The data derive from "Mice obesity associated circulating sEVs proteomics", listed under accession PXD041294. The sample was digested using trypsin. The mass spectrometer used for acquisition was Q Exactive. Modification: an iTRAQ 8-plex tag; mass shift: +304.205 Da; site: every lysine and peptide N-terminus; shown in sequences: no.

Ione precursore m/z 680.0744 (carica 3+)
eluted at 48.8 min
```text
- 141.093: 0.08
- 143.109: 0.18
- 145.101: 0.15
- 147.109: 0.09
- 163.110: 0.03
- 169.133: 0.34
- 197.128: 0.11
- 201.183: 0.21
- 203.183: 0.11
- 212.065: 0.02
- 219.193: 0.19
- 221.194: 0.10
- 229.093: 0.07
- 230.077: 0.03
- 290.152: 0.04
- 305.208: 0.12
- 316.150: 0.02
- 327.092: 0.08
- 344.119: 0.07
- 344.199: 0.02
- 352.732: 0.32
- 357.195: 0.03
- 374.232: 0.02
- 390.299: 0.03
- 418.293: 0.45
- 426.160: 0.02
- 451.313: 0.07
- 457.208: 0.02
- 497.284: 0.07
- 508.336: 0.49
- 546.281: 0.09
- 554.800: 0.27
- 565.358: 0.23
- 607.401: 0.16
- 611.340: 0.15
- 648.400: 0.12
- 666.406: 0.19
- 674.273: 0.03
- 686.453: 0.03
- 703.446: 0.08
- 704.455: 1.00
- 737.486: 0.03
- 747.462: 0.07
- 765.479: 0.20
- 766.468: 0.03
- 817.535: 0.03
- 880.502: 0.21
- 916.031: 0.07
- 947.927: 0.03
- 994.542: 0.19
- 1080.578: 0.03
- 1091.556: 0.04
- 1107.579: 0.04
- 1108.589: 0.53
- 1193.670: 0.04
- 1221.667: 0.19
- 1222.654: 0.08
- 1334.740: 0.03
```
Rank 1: IFTVDNNLLPVGK
ID confidence: secure, 99%
Next best: -
Chemical formula: C80[13C]14H156N22[15N]2O25 | Calculated monoisotopic mass: 2037.2084 Da | Precursor mass error: -3.4 ppm | Intensity explained: 68% | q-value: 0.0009 | Measured neutral mass: 2037.201 Da | Order not fixed by the main ion series: none
Peaks accounted for:
- y1 +K, 451.313
- y2 +G, 508.336
- y3 +V, 607.401
- y4 +P, 704.455
- y4++, 352.732
- y5 +L, 817.535
- b1 +I, 418.293
- b2 +F, 565.358
- b3 +T, 666.406
- b4 +V, 765.479
- b5 +D, 880.502
- b6 +N, 994.542
- b7 +N, 1108.589
- b8 +L, 1221.667
- b9 +L, 1334.740
- b3-H2O, 648.400
- b4-H2O, 747.462
- b7-NH3, 1091.556
- a1, 390.299
- a8, 1193.670
- internal PV-CO, 169.133
- internal PV, 197.128
- internal NN, 229.093
- internal DN, 230.077
- internal DNN, 344.119
- intact tag, 305.208